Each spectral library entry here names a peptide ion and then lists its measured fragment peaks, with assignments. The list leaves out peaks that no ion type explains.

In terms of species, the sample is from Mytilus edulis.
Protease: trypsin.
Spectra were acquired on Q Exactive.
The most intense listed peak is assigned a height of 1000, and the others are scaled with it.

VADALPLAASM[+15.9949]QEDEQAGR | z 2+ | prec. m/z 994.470
171.113 / 47 "b2"
183.148 / 48 "LP-CO internal"
185.128 / 48 "AL internal"
211.144 / 43 "LP internal"
258.107 / 198 "QE internal"
282.181 / 156 "ALP internal"
286.139 / 256 "b3"
300.154 / 59 "DAL internal"
329.181 / 40 "a4"
343.196 / 57 "LAAS internal"
353.217 / 44 "PLAA internal"
357.176 / 224 "b4"
371.190 / 57 "ADAL internal"
431.234 / 76 "y4"
560.274 / 151 "y5"
759.848 / 256 "y14++"
1079.456 / 56 "y9"
1166.476 / 169 "y10"
1173.515 / 240 "y11-CH4SO"
1237.517 / 223 "y11"
1244.544 / 226 "y12-CH4SO"
1308.538 / 158 "y12"
1454.684 / 1000 "y14-CH4SO"
1518.681 / 787 "y14"
How sure: very high, 99%

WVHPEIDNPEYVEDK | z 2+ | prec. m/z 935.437
129.102 / 141 "y1-H2O"
136.076 / 193 "immonium Y"
227.102 / 247 "PE internal"
235.118 / 164 "HP internal"
258.159 / 130 "a2"
262.139 / 337 "y2"
373.170 / 245 "y3-H2O"
391.181 / 232 "y3"
405.204 / 235 "b3-H2O"
423.213 / 1000 "b3"
455.212 / 134 "PEID internal"
490.251 / 236 "y4"
569.255 / 147 "PEIDN internal"
653.312 / 160 "y5"
783.854 / 162 "y13-H2O++"
784.358 / 196 "y13-H2O++ M+1"
792.860 / 138 "y13++"
793.359 / 186 "y13++ M+1"
879.412 / 361 "y7"
991.464 / 164 "b8"
1447.656 / 504 "y12"
1448.661 / 868 "y12 M+1"
How sure: very high, 99%

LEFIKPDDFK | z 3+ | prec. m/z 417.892
102.055 / 106 "immonium E"
120.080 / 523 "immonium F"
129.102 / 1000 "y1-H2O"
130.086 / 133 "y1-NH3"
147.112 / 226 "y1"
213.085 / 36 "PD internal"
215.138 / 345 "a2"
233.164 / 207 "FI-CO internal"
242.185 / 52 "IK internal"
243.133 / 122 "b2"
249.122 / 181 "EF-CO internal"
259.107 / 41 "EF-H2O internal"
261.159 / 22 "FI internal"
276.169 / 42 "y2-H2O"
277.117 / 111 "EF internal"
294.180 / 349 "y2"
328.112 / 264 "PDD internal"
375.196 / 30 "y6++"
390.201 / 21 "b3"
409.206 / 80 "y3"
456.207 / 137 "KPDD internal"
475.179 / 85 "PDDF internal"
524.233 / 49 "y4"
603.276 / 87 "y5-H2O"
621.286 / 531 "y5"
731.369 / 46 "y6-H2O"
749.379 / 219 "y6"
862.464 / 51 "y7"
How sure: very high, 99%